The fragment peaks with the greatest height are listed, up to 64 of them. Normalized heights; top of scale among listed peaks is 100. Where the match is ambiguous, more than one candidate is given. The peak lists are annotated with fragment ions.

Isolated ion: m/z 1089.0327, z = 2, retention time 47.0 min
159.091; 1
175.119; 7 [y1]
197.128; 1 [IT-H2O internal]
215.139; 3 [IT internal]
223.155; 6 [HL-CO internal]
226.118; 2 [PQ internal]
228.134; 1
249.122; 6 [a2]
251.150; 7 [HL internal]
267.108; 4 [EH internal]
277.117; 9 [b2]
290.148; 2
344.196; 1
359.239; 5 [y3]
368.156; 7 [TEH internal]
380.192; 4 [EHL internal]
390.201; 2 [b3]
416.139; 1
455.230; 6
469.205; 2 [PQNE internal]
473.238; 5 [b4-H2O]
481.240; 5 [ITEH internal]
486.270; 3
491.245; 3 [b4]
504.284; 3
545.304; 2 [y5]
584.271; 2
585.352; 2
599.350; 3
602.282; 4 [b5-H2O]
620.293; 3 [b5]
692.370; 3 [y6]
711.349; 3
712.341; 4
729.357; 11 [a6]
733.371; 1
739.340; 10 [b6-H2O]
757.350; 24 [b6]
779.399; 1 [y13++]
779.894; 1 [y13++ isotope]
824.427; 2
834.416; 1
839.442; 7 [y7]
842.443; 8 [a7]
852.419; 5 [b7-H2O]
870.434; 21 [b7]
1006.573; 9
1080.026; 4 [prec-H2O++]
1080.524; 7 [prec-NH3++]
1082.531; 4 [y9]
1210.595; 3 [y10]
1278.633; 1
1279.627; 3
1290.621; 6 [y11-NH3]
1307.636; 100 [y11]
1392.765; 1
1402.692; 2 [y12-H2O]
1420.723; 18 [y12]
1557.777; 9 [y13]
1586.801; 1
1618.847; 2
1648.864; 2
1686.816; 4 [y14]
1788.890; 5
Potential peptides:
* EFITEHLPQNEFFGEALR (confidence 99%)
Modified residues: none; Calculated monoisotopic mass: 2176.0589 Da; Mass error: -3.7 ppm; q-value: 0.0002; Precursor neutral mass: 2176.051 Da

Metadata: Digestion: trypsin. Note that the instrument was Q Exactive.